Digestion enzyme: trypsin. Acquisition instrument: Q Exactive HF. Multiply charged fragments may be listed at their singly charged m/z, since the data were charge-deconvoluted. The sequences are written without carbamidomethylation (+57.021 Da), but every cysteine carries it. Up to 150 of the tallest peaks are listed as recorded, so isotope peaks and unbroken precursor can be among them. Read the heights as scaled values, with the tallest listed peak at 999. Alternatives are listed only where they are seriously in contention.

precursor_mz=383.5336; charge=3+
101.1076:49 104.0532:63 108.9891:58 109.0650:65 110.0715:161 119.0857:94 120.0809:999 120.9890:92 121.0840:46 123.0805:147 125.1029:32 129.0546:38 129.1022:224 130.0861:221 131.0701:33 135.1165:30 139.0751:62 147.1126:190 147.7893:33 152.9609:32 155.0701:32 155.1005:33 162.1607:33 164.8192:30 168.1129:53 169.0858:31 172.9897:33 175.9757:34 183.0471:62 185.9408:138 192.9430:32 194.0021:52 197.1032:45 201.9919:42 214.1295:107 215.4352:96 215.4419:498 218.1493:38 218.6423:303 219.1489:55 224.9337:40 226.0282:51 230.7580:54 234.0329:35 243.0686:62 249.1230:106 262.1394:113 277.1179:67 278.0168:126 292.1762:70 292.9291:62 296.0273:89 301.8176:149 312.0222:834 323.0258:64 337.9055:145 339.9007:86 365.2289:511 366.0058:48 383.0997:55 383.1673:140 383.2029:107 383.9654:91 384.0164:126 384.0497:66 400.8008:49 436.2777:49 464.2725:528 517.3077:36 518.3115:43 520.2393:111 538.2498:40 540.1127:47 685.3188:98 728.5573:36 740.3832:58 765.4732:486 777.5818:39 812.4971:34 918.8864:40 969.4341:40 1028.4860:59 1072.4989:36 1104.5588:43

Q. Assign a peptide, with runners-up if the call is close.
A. GRIHFEFDK
Conf.: very strong, 99%

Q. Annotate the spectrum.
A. 101.1076 [imm K] | 110.0715 [imm H] | 120.0809 [imm F] | 121.0840 [imm F 13C] | 129.1022 [y1-H2O] | 130.0861 [y1-NH3] | 147.1126 [y1] | 197.1032 [b2-NH3] | 214.1295 [b2] | 262.1394 [y2] | 436.2777 [a4] | 464.2725 [b4] | 520.2393 [y4-H2O] | 538.2498 [y4] | 685.3188 [y5] | 740.3832 [b6]